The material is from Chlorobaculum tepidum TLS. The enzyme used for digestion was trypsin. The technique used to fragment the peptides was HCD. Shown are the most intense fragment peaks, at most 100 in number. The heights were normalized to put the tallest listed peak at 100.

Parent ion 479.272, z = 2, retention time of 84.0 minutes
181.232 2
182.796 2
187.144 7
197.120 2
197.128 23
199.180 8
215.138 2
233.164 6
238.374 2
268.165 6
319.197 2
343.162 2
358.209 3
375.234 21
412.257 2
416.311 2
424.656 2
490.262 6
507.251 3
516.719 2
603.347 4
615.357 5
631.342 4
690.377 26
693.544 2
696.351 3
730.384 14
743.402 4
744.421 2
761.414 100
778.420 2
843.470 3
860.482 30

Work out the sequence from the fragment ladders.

Since the precursor at m/z 479.272 has charge 2+, its neutral mass is 956.529 Da.

y ladder, starting at 19.018 for water plus a proton, read from the C-terminus:
y 375.234: +356.216 = residues left unassigned
y 490.262: +115.028 = D
y 603.347: +113.085 = L/I
y 690.377: +87.030 = S
y 761.414: +71.037 = A
y 860.482: +99.068 = V
From the last y ion up to MH+: 97.05 = P

In the b series, reading runs from the N-terminus and begins at a proton (1.007):
b2 197.128: +196.121 = possibly P + V
b3 268.165: +71.037 = A

The steps fix PVASLD[356.216 Da], where a mass stands for residues that they leave open. Any L could be I.

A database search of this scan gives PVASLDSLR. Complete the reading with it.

The gap of 356.216 is SLR, calculated 356.217.
Its calculated mass is 956.529 Da, and the precursor gives 956.529.

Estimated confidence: confident
Ion assignments:
375.234  y3
490.262  y4
603.347  y5
690.377  y6
761.414  y7
860.482  y8
197.128  b2
268.165  b3
358.209  y3-NH3
743.402  y7-H2O